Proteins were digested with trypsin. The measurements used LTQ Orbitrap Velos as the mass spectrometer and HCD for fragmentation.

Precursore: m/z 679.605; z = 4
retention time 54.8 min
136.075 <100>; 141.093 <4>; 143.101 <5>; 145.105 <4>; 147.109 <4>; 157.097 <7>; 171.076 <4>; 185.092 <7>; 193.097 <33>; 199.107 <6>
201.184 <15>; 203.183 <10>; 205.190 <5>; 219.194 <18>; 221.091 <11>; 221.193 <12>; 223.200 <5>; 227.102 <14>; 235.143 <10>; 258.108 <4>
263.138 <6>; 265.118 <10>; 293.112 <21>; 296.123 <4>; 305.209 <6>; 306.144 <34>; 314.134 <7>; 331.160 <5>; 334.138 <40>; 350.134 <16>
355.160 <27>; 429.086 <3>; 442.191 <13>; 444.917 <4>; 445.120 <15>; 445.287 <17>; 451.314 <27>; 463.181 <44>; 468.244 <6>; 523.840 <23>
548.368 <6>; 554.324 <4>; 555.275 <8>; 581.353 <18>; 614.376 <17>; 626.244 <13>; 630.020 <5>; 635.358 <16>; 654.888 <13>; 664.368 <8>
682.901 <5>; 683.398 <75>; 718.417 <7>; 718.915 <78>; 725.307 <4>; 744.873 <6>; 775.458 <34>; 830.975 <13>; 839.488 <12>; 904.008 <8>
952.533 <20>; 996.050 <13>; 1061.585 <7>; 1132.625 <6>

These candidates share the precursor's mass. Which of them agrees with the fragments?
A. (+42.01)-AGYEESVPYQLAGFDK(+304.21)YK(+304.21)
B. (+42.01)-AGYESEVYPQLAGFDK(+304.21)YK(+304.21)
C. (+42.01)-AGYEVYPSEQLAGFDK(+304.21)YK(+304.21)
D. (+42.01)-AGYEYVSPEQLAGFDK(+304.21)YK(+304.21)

D, which is (+42.01)-AGYEYVSPEQLAGFDK(+304.21)YK(+304.21).

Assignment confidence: very high
Peak identities: 451.31 y1; 614.38 y2; 523.84 y3^2; 581.35 y4^2; 654.89 y5^2; 683.40 y6^2; 718.92 y7^2; 775.46 y8^2; 839.49 y9^2; 904.01 y10^2; 952.53 y11^2; 635.36 y11^3; 996.05 y12^2; 664.37 y12^3; 171.08 b2; 334.14 b3; 463.18 b4; 626.24 b5; 725.31 b6; 830.98 y9-NH3^2; 306.14 a3; 157.10 SP-CO internal; 185.09 SP internal; 193.10 GY-CO internal; 199.11 PE-CO internal; 221.09 GY internal; 227.10 PE internal; 235.14 YV-CO internal; 258.11 EQ internal; 263.14 YV internal; 265.12 YE-CO internal; 293.11 YE internal; 296.12 SPE-H2O internal; 314.13 SPE internal; 350.13 GYE internal; 355.16 PEQ internal; 442.19 SPEQ internal; 468.24 PEQL internal; 136.08 Imm-Y; 305.21 tag ion